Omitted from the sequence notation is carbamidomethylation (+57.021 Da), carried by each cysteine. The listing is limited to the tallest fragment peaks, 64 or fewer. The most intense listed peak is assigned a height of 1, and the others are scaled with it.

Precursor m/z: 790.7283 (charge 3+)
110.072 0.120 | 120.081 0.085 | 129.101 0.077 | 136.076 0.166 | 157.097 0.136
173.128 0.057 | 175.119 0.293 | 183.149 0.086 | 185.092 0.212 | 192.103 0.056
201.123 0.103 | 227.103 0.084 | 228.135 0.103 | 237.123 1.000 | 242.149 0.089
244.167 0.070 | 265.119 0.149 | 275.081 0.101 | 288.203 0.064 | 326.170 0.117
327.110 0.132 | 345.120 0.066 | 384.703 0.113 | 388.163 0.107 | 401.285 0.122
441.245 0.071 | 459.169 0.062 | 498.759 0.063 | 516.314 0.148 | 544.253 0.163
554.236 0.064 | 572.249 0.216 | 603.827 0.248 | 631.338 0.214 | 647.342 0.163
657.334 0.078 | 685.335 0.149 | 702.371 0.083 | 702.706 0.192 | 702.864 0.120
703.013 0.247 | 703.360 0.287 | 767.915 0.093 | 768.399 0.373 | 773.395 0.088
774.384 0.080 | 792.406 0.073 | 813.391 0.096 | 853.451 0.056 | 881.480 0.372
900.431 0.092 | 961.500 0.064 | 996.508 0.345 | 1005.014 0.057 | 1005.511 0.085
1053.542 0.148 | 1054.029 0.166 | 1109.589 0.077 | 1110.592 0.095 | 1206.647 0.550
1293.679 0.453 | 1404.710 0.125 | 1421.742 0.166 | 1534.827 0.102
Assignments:
175.119: y1 +R
288.203: y2 +L
401.285: y3 +I
516.314: y4 +D
631.338: y5 +D
768.399: y6 +H
384.703: y6++
881.480: y7 +L
441.245: y7++
996.508: y8 +D
498.759: y8++
1109.589: y9 +I
1206.647: y10 +P
603.827: y10++
1293.679: y11 +S
647.342: y11++
1421.742: y12 +Q
1534.827: y13 +L
767.915: y13++
961.500: y17++
1005.014: y18++ +S
1053.542: y19++ +P
265.119: b2 +TY
1404.710: y12-NH3
702.371: y12-H2O++
702.864: y12-NH3++
237.123: a2
157.097: internal PS-CO
185.092: internal PS
228.135: internal GGL
242.149: internal LQ
275.081: internal CGG
326.170: internal PID
388.163: internal CGGL
459.169: internal PSCGG
572.249: internal PSCGGL
110.072: immonium H
136.076: immonium Y
1005.511: y18++ isotope
1110.592: y9 isotope
Possible peptides:
1. TYPSCGGLLQSPIDLHDDILR (99%)
Mods: only the fixed ones
Theoretical neutral mass: 2369.1685 Da
Error: -2.3 ppm
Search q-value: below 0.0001
From protein: Carbonic anhydrase (CA12, F1MPL2)
Protein positions: 46-66
Precursor neutral mass: 2369.163 Da

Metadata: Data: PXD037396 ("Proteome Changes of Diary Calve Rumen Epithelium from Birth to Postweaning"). The sample was prepared from Bos taurus. Sample details: strain: Holstein; material: rumen epithelium. The sample was digested using trypsin. Measured on Q Exactive HF (HCD).